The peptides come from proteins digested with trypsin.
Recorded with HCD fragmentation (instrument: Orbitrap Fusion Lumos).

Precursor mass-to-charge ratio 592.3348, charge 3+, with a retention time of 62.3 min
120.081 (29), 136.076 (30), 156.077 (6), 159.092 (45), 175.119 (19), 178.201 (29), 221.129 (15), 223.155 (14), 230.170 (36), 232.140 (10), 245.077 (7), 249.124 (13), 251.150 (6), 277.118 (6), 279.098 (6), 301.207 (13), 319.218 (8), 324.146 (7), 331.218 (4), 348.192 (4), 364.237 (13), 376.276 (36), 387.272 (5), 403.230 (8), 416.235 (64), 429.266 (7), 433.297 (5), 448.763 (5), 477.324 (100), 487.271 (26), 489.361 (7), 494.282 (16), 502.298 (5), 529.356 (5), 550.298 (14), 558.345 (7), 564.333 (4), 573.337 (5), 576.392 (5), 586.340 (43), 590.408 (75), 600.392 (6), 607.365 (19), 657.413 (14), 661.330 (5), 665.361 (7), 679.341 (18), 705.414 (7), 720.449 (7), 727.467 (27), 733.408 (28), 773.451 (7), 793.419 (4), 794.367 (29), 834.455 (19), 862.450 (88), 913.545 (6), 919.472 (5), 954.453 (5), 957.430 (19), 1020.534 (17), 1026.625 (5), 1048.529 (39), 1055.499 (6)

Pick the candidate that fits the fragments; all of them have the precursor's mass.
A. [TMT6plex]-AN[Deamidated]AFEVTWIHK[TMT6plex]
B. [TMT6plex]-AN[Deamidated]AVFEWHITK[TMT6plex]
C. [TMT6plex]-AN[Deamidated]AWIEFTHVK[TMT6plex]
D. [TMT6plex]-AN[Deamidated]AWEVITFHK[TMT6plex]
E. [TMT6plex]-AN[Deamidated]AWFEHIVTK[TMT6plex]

[TMT6plex]-AN[Deamidated]AVFEWHITK[TMT6plex] (B). The b and y ion matches total 6 for A, 13 for B, 4 for C, 4 for D and 6 for E.

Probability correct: 0.99
Fragment annotation:
y2: 477.32
b6: 862.45
y3: 590.41
b2: 416.24
immonium W: 159.09
b4: 586.34
b7: 1048.53
cleaved tag: 230.17
y1: 376.28
immonium F: 120.08
b5: 733.41
y4: 727.47
b3: 487.27
a6: 834.46
a7: 1020.53
internal HI-CO: 223.16
y4++: 364.24
b1: 301.21
internal FE-CO: 249.12
internal WH: 324.15
a5: 705.41
a4: 558.35
internal HI: 251.15
internal FE: 277.12
y5: 913.55
y5-NH3++: 448.76